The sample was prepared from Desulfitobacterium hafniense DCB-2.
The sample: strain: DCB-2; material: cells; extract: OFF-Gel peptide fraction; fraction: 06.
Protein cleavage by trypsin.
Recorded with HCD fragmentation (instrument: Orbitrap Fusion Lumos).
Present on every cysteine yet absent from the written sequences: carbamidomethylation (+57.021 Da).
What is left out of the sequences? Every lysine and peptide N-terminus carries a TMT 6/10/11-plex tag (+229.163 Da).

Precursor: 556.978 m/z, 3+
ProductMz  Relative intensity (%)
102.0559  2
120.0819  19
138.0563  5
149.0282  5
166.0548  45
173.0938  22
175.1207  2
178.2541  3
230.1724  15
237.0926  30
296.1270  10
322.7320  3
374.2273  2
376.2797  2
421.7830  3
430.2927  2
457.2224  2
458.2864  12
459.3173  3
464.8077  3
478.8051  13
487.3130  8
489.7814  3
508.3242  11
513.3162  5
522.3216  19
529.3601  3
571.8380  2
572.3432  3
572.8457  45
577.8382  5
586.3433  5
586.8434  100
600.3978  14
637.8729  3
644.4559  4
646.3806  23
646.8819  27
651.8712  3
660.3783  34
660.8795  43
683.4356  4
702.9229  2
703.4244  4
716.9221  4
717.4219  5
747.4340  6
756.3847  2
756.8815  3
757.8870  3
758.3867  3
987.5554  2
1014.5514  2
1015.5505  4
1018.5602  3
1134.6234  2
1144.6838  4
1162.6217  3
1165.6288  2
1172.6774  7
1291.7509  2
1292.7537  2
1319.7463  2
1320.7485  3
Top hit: GKPTNSEFIAM[Oxidation] (prob. 99%)
Monoisotopic mass: 1667.8958 Da; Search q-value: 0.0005; Organism: Desulfitobacterium hafniense; Cleavage: one end was not made by the enzyme
Fragment matches:
| m/z | ion |
|---|---|
| 102.0559 | E immonium |
| 120.0819 | F immonium |
| 166.0548 | y1 |
| 173.0938 | y2-CH4SO |
| 230.1724 | whole tag |
| 237.0926 | y2 |
| 322.7320 | b2++ |
| 421.7830 | b4++ |
| 478.8051 | b5++ |
| 513.3162 | b6-H2O++ |
| 522.3216 | b6++ |
| 577.8382 | b7-H2O++ |
| 586.8434 | b7++ |
| 644.4559 | b2 |
| 651.8712 | b8-NH3++ |
| 660.3783 | b8++ |
| 660.8795 | b8++ 13C |
| 716.9221 | b9++ |
| 717.4219 | b9++ 13C |
| 1144.6838 | a7 |
| 1172.6774 | b7 |
| 1291.7509 | a8 |
| 1292.7537 | a8 13C |
| 1319.7463 | b8 |
| 1320.7485 | b8 13C |